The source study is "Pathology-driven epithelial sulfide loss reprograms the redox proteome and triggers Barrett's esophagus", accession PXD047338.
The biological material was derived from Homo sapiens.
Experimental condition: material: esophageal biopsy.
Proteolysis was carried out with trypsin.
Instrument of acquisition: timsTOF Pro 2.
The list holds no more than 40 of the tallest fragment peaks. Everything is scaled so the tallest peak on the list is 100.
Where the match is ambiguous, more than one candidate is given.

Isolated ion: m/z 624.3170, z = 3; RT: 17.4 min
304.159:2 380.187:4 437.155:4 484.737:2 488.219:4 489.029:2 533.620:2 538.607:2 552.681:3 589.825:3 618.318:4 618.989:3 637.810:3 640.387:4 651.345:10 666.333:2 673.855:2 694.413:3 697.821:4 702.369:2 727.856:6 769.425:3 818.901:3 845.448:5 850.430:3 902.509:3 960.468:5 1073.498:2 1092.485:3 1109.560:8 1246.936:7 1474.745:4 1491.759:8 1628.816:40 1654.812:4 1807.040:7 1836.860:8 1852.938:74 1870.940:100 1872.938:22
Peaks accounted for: 651.345 -> y6, 1491.759 -> y13, 1628.816 -> y14 +H, 727.856 -> b12 2+, 702.369 -> b6-H2O, 618.318 -> precursor-H2O 3+, 1870.940 -> precursor
What it could be: {"ELHSRPEQDKFSQAAK": "75%", "anything else": "25%"}